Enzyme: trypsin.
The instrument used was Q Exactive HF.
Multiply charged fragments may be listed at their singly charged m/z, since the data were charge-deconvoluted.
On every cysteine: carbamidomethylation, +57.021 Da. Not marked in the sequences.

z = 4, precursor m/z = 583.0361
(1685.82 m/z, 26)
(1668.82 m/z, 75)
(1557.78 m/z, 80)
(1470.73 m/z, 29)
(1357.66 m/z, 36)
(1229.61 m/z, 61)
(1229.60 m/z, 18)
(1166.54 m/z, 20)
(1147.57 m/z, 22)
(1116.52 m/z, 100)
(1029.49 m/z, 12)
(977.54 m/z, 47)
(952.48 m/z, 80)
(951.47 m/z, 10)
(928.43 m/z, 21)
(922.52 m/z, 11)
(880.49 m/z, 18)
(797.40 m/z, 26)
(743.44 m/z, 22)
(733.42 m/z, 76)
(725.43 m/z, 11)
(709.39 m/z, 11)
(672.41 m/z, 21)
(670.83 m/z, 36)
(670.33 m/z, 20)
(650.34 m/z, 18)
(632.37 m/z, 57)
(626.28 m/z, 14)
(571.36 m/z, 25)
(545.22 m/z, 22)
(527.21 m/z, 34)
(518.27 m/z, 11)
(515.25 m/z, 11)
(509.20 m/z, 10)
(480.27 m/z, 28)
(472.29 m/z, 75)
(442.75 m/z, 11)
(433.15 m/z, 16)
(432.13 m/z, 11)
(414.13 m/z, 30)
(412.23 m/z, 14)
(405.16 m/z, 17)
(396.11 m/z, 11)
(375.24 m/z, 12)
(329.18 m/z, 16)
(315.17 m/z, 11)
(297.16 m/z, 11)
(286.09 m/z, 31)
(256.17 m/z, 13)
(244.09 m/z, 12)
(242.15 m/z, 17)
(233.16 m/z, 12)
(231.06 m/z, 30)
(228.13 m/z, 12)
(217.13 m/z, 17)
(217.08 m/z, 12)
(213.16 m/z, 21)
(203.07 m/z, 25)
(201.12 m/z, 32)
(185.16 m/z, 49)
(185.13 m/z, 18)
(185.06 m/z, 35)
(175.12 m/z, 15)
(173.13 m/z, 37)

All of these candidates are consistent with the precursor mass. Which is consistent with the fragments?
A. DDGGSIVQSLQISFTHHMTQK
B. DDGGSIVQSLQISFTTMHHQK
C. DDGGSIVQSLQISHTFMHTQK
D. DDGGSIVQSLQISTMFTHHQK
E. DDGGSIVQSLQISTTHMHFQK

D, that is, DDGGSIVQSLQISTMFTHHQK.

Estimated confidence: 0.99
Labelled peaks: 173.13: internal SI-28, 185.16: internal IV-28, 201.12: internal SI, 203.07: a2, 213.16: internal IV, 228.13: internal VQ, 231.06: b2, 242.15: internal LQ, 297.16: internal VQS-18, 315.17: internal VQS, 329.18: internal QSL, 412.23: y3, 414.13: b5-18, 432.13: b5, 515.25: y8^2, 527.21: b6-18, 545.22: b6, 626.28: b7-18, 650.34: y5, 670.33: y11-18^2, 670.83: y11-17^2, 797.40: y6, 928.43: y7, 1029.49: y8, 1116.52: y9, 1229.61: y10, 1357.66: y11, 1470.73: y12, 1557.78: y13, 1668.82: y14-17, 1685.82: y14